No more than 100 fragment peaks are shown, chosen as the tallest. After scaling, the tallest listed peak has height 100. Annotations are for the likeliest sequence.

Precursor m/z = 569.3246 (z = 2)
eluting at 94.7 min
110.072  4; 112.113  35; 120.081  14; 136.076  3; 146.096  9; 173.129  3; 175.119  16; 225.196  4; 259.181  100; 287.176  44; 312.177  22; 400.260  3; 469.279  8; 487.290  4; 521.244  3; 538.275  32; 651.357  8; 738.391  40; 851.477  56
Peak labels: 110.072 imm H; 120.081 imm F; 146.096 a1; 175.119 y1; 259.181 a2; 287.176 b2; 312.177 y2; 400.260 b3; 469.279 b4-H2O; 487.290 b4; 521.244 y4-NH3; 538.275 y4; 651.357 y5; 738.391 y6; 851.477 y7
Candidates, best first:
1. (+26)-FLLSLPEHR (prob. 85%)
2. something unlisted (prob. 15%)
Modified residues: an acetaldehyde adduct on the N-terminus | Calculated mass: 1136.6342 Da | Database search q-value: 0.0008 | From protein: 26S proteasome non-ATPase regulatory subunit 6 (PSMD6, Q15008) | Position in protein: 24-32 | Organism: Homo sapiens | Neutral mass: 1136.635 Da

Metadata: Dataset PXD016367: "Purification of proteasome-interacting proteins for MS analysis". The sample derives from Homo sapiens. Experimental condition: strain: HCT116; material: cells; genotype: PSMD6-EGFP-3xFLAG knock-in (homozygous); treatment: formaldehyde cross-linking 0.2%; extract: anti-FLAG pull-down, FLAG peptide elution. The peptides come from proteins digested with trypsin. Fragmentation was carried out by HCD, with Q Exactive as the instrument.